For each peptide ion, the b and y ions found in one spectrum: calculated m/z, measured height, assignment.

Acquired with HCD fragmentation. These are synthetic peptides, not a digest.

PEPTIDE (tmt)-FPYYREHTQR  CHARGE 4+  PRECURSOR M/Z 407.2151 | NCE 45
175.12 37 y1
181.10 3 y4+++
271.15 1 y4++
303.18 13 y2
377.24 100 b1
404.23 15 y3
413.72 1 y6++
474.29 3 b2
478.76 3 b5++
495.25 3 y7++
541.28 8 y4
576.78 2 y8++
637.35 6 b3
670.33 7 y5
800.42 2 b4

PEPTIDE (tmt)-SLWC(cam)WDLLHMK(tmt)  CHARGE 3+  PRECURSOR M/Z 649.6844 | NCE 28
317.20 4 b1
322.69 100 y3++
376.28 43 y1
379.23 23 y4++
430.29 5 b2
435.78 35 y5++
493.29 3 y6++
507.32 64 y2
586.33 5 y7++
616.37 13 b3
644.38 86 y3
666.34 3 y8++
720.87 40 b9++
757.46 13 y4
759.38 1 y9++
776.40 18 b4
786.39 11 b10++
815.93 2 y10++
870.54 3 y5
962.48 3 b5
985.57 3 y6
1077.50 25 b6
1190.59 14 b7
1303.67 16 b8

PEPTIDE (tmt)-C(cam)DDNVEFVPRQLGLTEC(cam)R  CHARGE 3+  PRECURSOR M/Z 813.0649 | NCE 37
175.12 55 y1
335.15 100 y2
390.20 14 b1
464.19 5 y3
505.23 27 b2
565.24 9 y4
615.32 27 y10++
620.25 50 b3
664.86 9 y11++
731.35 9 b10++
734.30 50 b4
735.35 23 y6
738.39 50 y12++
802.91 5 y13++
833.37 36 b5
848.43 14 y7
852.45 5 y14++
880.44 9 b13++
909.47 45 y15++
936.98 9 b14++
962.41 59 b6
966.98 23 y16++
976.49 14 y8
1024.50 9 y17++
1052.02 18 b16++
1109.48 18 b7
1132.04 9 b17++
1208.55 14 b8

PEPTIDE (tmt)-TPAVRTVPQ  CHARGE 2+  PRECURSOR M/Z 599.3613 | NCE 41
147.08 32 y1
244.13 78 y2
331.22 47 b1
343.20 3 y3
377.74 23 b5++
428.27 12 b2
477.80 6 b7++
499.31 39 b3
526.33 5 b8++
598.38 26 b4
600.35 5 y5
699.41 5 y6
770.45 11 y7
867.50 100 y8

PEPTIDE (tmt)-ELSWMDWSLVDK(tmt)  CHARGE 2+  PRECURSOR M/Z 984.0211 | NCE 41
359.21 81 b1
376.28 100 y1
472.30 40 b2
491.30 23 y2
559.33 50 b3
590.37 16 y3
703.46 7 y4
745.41 17 b4
790.49 11 y5
876.45 10 b5
976.57 13 y6
991.48 49 b6
1177.55 5 b7
1264.59 6 b8

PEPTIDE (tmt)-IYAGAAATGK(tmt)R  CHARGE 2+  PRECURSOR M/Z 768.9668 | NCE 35
175.12 5 y1
343.25 100 b1
506.32 34 b2
597.84 12 y10++
634.38 19 b4
681.91 7 b10++
705.41 17 b5
761.48 11 y5
776.45 12 b6
832.52 12 y6
903.56 16 y7
960.58 4 y8
1031.62 44 y9
1194.68 97 y10

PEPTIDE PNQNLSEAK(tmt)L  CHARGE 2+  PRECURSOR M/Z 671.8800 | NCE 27
212.10 26 b2
340.16 32 b3
454.20 21 b4
489.36 23 y2
560.40 32 y3
566.33 8 y8++
567.29 33 b5
606.33 46 b9++
623.35 7 y9++
689.44 34 y4
776.47 100 y5
854.40 4 b8
889.56 26 y6
1003.60 26 y7
1131.66 12 y8

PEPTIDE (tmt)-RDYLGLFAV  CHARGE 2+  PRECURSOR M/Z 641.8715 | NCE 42
118.09 27 y1
189.12 37 y2
336.19 2 y3
386.27 11 b1
389.23 13 b4++
417.74 100 b5++
474.28 68 b6++
501.30 15 b2
547.81 30 b7++
583.33 7 b8++
664.36 6 b3
777.45 7 b4
834.47 67 b5
947.55 42 b6
1094.62 7 b7